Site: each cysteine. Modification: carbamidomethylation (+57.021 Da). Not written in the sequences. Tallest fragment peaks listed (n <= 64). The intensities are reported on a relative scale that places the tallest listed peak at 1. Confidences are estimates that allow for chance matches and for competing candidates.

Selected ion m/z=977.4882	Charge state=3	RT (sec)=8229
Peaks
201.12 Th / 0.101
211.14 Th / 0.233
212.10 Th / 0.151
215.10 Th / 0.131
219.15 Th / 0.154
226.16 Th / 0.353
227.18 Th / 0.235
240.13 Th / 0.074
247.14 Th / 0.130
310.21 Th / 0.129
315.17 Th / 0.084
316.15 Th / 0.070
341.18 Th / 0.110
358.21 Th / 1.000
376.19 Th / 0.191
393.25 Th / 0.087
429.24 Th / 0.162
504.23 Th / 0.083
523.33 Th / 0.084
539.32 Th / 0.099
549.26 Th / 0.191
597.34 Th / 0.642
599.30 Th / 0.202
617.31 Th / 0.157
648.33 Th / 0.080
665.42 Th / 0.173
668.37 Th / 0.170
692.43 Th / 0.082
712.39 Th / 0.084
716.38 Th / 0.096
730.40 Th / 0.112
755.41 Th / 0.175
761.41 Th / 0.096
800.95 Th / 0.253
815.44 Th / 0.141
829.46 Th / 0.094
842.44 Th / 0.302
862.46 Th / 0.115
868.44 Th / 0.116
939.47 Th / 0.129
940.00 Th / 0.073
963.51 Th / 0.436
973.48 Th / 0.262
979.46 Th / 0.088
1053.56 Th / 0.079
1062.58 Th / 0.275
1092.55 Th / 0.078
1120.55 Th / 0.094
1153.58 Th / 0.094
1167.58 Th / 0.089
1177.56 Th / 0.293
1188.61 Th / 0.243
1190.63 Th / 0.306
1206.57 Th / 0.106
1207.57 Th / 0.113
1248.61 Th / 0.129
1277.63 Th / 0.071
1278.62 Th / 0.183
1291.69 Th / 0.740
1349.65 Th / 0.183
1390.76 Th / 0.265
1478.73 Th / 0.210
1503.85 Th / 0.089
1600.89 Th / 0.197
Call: DVPKPLSTDEALDSLTAGFMSSAPAAPNK
Posterior probability: 90%
Modified residues: none; Calculated mass: 2929.4379 Da; Matched intensity: 37%; Measured neutral mass: 2929.443 Da
Peaks accounted for: 215.10 is b2; 240.13 is internal APA; 316.15 is internal LDS; 341.18 is y3-NH3; 358.21 is y3; 429.24 is y4; 523.33 is internal PKPLS; 597.34 is y6; 668.37 is y7; 755.41 is y8; 842.44 is y9; 868.44 is b17-H2O++; 973.48 is y10; 1120.55 is y11; 1153.58 is b11; 1177.56 is y12; 1207.57 is b24-NH3++; 1248.61 is y13; 1278.62 is b26-NH3++; 1349.65 is y14

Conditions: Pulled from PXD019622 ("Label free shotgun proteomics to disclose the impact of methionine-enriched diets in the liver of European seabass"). Taxonomy: Dicentrarchus labrax. The peptides result from digestion with trypsin. The peptides were measured on Q Exactive.